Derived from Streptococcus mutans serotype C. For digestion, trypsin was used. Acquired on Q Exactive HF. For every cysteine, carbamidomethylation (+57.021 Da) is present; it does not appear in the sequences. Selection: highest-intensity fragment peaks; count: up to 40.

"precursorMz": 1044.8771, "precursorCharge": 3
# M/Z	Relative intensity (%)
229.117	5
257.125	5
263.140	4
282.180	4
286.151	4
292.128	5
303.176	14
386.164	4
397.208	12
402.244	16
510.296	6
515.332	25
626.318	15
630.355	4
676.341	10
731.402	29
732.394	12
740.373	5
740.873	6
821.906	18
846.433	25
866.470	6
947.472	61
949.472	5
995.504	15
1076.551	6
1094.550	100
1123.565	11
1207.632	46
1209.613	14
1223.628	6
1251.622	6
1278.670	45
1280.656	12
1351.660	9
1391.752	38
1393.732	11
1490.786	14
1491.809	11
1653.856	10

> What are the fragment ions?
303.18: y2, 402.24: y3, 515.33: y4, 630.36: y5, 731.40: y6, 846.43: y7, 947.47: y8, 1094.55: y9, 1207.63: y10, 1278.67: y11, 1391.75: y12, 1653.86: y14, 229.12: b2, 397.21: b4, 510.30: b5, 995.50: b9, 1223.63: b11, 1280.66: b12, 1351.66: b13, 676.34: b13^2+, 740.37: b14^2+, 821.91: b15^2+, 286.15: y2-NH3, 1076.55: y9-H2O, 257.13: int(GAQ), 263.14: int(YV), 282.18: int(LPA), 292.13: int(QY), 386.16: int(EGAQ), 740.87: b14^2+ iso1

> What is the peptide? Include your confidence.
DLPALNKDQVEGAQYVIALFTDTDLVQR, confident, 99%